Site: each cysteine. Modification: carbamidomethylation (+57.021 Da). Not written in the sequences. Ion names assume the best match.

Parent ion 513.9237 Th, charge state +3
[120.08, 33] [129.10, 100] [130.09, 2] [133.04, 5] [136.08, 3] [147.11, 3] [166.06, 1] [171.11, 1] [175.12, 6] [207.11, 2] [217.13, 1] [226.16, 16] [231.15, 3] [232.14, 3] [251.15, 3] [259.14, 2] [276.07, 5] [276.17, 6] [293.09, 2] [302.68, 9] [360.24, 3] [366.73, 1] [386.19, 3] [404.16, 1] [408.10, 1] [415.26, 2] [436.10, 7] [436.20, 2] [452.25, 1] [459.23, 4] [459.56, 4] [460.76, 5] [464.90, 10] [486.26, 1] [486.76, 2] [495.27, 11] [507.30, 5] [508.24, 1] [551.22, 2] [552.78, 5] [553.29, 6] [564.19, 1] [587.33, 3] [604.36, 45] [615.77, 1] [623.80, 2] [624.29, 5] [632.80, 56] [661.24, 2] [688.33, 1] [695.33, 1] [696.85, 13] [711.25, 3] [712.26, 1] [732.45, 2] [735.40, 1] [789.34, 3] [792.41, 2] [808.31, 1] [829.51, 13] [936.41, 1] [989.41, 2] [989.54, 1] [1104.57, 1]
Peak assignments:
ion	m/z
y1+ +R	175.12
y2+ +G	232.14
y3+ +K	360.24
y4+ +F	507.30
y5+ +P	604.36
y5++	302.68
y6+ +K	732.45
y6++	366.73
y7+ +P	829.51
y7++	415.26
y8+ +C	989.54
y8++	495.27
y9+ +D	1104.57
y9++	552.78
y10++ +C	632.80
y11++ +K	696.85
y11+++	464.90
b2+ +FK	276.17
b3+ +C	436.20
b4+ +D	551.22
b6+ +CP	808.31
b7+ +K	936.41
y5-NH3+	587.33
y8-NH3++	486.76
y10-H2O++	623.80
y10-NH3++	624.29
y11-NH3++	688.33
b2-NH3+	259.14
precursor-NH3+++	508.24
internal PK	226.16
internal CD	276.07
internal CPK	386.19
internal KCD	404.16
internal CDC	436.10
F immonium	120.08
C(cam) immonium	133.04
y9++ isotope	553.29
First choice: FKCDCPKPFKGR - 0.99
Modifications: only the fixed ones
Formula: C68H106N20O17S2
Monoisotopic mass: 1538.7486 Da
Explained intensity: 65%
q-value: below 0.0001
Order not shown by the fragments: none

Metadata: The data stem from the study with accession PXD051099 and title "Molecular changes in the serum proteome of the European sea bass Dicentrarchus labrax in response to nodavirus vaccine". The sample was prepared from Dicentrarchus labrax. Sample conditions: material: blood serum. Protease: trypsin. Instrument = Orbitrap Exploris 480.